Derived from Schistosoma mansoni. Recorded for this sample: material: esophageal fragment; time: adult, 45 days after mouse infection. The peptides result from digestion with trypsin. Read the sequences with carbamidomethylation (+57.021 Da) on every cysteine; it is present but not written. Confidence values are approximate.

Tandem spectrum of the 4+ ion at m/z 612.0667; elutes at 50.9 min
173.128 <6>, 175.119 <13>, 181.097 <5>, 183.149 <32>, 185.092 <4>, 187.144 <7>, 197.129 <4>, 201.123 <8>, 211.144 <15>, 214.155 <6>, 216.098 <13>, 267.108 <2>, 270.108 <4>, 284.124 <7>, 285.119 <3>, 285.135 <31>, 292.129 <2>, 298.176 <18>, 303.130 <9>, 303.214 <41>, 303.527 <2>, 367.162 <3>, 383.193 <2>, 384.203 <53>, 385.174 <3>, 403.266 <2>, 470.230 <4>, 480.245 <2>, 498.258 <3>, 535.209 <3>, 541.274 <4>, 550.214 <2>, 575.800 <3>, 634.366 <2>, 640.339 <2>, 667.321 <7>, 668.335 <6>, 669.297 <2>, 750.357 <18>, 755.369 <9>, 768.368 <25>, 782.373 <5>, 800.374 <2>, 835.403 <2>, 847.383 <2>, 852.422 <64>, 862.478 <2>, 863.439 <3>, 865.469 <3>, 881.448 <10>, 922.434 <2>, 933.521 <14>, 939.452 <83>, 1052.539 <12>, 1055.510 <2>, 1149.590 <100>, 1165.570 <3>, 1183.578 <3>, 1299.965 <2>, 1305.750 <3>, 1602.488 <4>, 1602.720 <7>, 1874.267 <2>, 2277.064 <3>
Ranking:
* FHVPGETISSQIPISPSYSDKR [high]
Mass error: +1.7 ppm; Explained intensity: 86%; Bond coverage: 15 of 21; Observed mass: 2444.238 Da
Marked peaks: 173.128 = internal-IS-CO, 175.119 = y1+, 183.149 = internal-IP-CO, 185.092 = internal-SP, 197.129 = internal-VP, 201.123 = internal-IS, 211.144 = internal-IP, 216.098 = internal-SQ, 284.124 = internal-PGE, 285.119 = internal-SSQ-H2O, 285.135 = b2+, 298.176 = internal-PIS, 303.130 = internal-SSQ, 303.214 = y2+, 383.193 = internal-VPGE, 384.203 = b3+, 385.174 = internal-PGET, 470.230 = y8++, 498.258 = internal-PGETI, 550.214 = internal-PSYSD, 667.321 = b6+, 668.335 = y5+, 750.357 = b7-H2O+, 755.369 = y6+, 768.368 = b7+, 852.422 = y7+, 863.439 = b8-H2O+, 881.448 = b8+, 922.434 = y8-NH3+, 939.452 = y8+, 1052.539 = y9+, 1055.510 = b10+, 1149.590 = y10+, 1165.570 = b11-H2O+, 1183.578 = b11+